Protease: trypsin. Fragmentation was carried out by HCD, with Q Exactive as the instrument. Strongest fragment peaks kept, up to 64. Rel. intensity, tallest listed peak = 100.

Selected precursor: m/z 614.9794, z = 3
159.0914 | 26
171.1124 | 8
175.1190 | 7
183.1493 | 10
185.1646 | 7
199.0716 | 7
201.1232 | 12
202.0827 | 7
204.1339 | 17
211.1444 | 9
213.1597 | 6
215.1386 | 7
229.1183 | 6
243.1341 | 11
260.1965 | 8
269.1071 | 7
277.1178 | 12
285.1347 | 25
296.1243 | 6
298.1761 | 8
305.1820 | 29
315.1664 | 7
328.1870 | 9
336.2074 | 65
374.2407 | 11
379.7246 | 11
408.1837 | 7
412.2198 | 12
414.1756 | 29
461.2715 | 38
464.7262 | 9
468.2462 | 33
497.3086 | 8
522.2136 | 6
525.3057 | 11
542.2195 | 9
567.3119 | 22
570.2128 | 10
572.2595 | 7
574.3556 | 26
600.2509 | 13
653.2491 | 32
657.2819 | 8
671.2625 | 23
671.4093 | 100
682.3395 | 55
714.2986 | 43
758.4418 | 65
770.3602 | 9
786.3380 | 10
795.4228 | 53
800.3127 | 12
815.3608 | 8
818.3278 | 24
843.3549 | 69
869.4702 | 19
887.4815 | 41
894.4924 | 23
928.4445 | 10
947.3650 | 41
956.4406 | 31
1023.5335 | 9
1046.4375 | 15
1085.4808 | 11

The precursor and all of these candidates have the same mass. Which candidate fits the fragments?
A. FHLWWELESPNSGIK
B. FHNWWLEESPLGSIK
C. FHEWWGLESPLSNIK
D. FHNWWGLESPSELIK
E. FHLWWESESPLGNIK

(C)
How many b and y ions does each candidate match? 2 for A, 2 for B, 16 for C, 2 for D and 3 for E.

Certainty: secure
Peak assignments:
y2	260.1965
y3	374.2407
y4	461.2715
y5	574.3556
y6	671.4093
y6 2+	336.2074
y7	758.4418
y7 2+	379.7246
y8	887.4815
b2	285.1347
b3	414.1756
b4	600.2509
b5	786.3380
b6	843.3549
b7	956.4406
b8	1085.4808
y8-H2O	869.4702
a4	572.2595
a6	815.3608
a7	928.4445
internal GL	171.1124
internal PL-CO	183.1493
internal LS	201.1232
internal SN	202.0827
internal PL	211.1444
internal LE-CO	215.1386
internal LE	243.1341
internal SPL	298.1761
internal LSN	315.1664
internal PLSN	412.2198
internal PLSNI	525.3057
Imm-W	159.0914